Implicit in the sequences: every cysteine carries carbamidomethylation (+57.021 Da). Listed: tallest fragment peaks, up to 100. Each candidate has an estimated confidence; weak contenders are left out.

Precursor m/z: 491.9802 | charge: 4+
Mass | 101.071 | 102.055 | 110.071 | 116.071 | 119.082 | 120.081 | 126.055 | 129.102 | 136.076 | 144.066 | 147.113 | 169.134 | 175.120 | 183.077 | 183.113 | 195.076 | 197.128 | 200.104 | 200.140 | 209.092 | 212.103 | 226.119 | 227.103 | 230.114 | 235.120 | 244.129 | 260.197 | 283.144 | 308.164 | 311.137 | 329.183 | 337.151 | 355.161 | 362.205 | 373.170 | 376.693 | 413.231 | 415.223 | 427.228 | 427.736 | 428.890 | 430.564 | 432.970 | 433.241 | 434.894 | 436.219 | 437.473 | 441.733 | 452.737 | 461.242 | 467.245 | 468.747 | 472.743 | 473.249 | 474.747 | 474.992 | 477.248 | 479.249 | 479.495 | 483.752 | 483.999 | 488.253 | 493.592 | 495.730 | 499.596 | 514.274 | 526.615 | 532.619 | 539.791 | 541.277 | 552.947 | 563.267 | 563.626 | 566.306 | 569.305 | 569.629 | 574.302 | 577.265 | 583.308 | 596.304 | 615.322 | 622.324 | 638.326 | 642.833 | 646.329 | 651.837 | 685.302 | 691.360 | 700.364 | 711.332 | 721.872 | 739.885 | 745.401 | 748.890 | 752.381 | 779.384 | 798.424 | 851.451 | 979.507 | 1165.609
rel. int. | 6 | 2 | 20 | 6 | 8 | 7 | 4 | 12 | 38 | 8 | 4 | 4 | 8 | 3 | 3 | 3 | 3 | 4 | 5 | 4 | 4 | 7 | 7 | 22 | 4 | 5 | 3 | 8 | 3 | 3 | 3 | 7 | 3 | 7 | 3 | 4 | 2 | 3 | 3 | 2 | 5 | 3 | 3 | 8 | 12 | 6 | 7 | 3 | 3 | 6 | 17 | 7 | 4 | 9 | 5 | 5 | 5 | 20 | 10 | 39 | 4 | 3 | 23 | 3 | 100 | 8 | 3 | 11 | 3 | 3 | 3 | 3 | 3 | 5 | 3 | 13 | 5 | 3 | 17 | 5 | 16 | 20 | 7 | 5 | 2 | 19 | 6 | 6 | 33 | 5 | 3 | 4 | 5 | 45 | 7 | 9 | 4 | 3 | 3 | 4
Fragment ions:
immonium Q: 101.071
immonium E: 102.055
y1-H2O: 129.102
immonium Y: 136.076
y1: 147.113
b2-H2O: 226.119
b2-NH3: 227.103
b2: 244.129
y3: 362.205
y4: 433.241
b9^2+: 495.730
b10^2+: 577.265
y5: 596.304
b12^2+: 685.302
y6: 711.332
Interpretation: DKTMEKAGEYTDYASQK (0.90)
Modified residues: none
Chemical formula: C83H129N21O32S
Calculated monoisotopic mass: 1963.8833 Da
Cleavages seen: 8 of 16
Measured neutral mass: 1963.892 Da
Residues whose order the peaks leave open: D1-K2, T3-E9, S15-Q16

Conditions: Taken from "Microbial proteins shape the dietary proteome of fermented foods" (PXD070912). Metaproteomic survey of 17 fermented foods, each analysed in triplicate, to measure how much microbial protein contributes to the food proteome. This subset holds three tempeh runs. Sample conditions: material: tempeh; extract: SDS lysate, S-Trap tryptic peptides. Proteins were proteolysed with trypsin. MS/MS on Orbitrap Exploris 480, fragmentation by HCD.